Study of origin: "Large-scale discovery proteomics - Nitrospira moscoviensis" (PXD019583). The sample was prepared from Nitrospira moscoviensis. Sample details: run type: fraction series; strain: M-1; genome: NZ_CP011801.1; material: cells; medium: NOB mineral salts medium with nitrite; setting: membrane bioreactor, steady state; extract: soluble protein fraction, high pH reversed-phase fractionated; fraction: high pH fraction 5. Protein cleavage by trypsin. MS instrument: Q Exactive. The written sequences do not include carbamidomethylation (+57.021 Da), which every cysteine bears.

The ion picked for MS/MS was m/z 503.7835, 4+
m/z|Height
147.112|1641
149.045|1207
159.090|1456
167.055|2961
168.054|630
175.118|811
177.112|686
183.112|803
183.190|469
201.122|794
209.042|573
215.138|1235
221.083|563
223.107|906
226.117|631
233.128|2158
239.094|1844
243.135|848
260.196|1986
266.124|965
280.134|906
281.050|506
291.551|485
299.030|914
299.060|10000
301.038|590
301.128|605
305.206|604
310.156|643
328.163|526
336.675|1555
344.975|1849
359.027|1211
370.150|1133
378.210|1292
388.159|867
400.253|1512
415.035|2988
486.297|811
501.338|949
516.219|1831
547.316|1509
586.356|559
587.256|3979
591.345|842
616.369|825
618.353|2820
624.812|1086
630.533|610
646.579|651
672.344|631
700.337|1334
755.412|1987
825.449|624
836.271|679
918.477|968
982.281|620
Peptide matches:
* SYHQAILEVNKLDAAVLK, secure, 99%
Modified residues: none | Calculated monoisotopic mass: 2011.1102 Da | Matched intensity: 24% | Bond coverage: 9 of 17 | Protein: Lysine--tRNA ligase (lysU, A0A0K2GCL3) | Position in protein: 317-334 | Observed mass: 2011.105 Da | Order taken from the database: S1-H3, L7-V9, N10-L12, A14-V16
Fragment ions: y1 = 147.112, a2 = 223.107, y2 = 260.196, b3-H2O = 370.150, b3 = 388.159, y9++ = 486.297, y5 = 501.338, b4 = 516.219, b5 = 587.256, y11-H2O++ = 591.345, y6 = 616.369, a6 = 672.344, b6 = 700.337